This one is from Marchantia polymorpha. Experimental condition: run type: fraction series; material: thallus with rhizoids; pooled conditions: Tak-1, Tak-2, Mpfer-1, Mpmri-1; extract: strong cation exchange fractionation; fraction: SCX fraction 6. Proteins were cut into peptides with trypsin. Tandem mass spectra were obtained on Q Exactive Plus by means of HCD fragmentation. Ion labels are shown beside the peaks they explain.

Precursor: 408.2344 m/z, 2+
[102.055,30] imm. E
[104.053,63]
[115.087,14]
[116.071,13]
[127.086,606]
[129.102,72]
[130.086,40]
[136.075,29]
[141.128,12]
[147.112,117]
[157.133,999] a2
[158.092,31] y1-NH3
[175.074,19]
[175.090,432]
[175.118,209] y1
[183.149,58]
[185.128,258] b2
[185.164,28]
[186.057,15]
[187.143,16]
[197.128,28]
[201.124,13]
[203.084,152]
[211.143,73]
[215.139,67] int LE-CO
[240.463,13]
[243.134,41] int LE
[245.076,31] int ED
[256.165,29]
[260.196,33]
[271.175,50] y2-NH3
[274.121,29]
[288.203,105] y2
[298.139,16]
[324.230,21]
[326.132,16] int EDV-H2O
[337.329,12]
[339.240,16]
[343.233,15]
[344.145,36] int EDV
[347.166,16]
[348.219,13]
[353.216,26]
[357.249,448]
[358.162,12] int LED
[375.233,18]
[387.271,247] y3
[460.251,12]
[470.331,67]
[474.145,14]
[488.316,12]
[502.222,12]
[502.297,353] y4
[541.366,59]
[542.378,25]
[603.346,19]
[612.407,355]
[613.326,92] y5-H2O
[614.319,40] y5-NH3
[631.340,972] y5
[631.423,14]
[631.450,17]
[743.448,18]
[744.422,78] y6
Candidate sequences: {"ALEDVLR": 0.99}
Modified residues: none
Formula: C35H62N10O12
Bond coverage: 6 of 6
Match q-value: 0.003
Likely co-fragmented peptide: AMAALPLK (2+, m/z 407.75): 147.112: y1; 203.084: b2; 260.196: y2; 274.121: b3; 357.249: y3; 470.331: y4; 541.366: y5; 612.407: y6; 743.448: y7